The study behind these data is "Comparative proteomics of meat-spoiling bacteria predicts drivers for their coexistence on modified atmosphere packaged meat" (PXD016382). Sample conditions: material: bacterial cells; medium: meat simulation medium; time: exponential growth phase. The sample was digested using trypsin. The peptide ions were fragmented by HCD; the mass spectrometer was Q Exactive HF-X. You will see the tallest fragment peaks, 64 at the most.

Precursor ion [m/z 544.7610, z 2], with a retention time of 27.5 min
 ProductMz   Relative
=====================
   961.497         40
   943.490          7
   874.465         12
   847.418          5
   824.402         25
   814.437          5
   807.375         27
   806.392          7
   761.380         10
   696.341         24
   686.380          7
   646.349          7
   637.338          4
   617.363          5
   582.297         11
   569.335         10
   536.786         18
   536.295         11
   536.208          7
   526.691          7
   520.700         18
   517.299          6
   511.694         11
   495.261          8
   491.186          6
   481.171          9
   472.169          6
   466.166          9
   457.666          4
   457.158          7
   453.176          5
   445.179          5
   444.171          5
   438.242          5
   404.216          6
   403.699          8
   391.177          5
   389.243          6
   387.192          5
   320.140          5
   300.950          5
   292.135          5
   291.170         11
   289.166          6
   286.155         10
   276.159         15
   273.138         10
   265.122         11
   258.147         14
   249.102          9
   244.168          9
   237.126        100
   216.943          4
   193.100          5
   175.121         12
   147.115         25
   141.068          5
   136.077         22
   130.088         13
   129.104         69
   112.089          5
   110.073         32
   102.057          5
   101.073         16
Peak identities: y1 = 147.115; y3 = 291.170; y4 = 438.242; y5 = 495.261; y6 = 582.297; y7 = 696.341; y8 = 824.402; b2 = 265.122; y1-18 = 129.104; y1-17 = 130.088; y8-18 = 806.392; y8-17 = 807.375; y8-18^2+ = 403.699; a2 = 237.126; int SGF = 292.135; Imm-Q = 101.073; Imm-Y = 136.077
Candidate: TYQNSGFGSK (prob. 99%)
Intensity explained: 48% | Bond coverage: 7 of 9 | From protein: Acetyltransferase, GNAT family (C122C_1151, A0ABM9UZW0) | Organism: Leuconostoc gasicomitatum | Stretches of unproven order: T1-Y2, G8-S9
Further peaks fit a co-eluting peptide: KSLDEIQEK (2+), giving y2 = 276.159; y5 = 646.349; b6 = 686.380; y6 = 761.380; b7 = 814.437; y7 = 874.465; b8 = 943.490; y8 = 961.497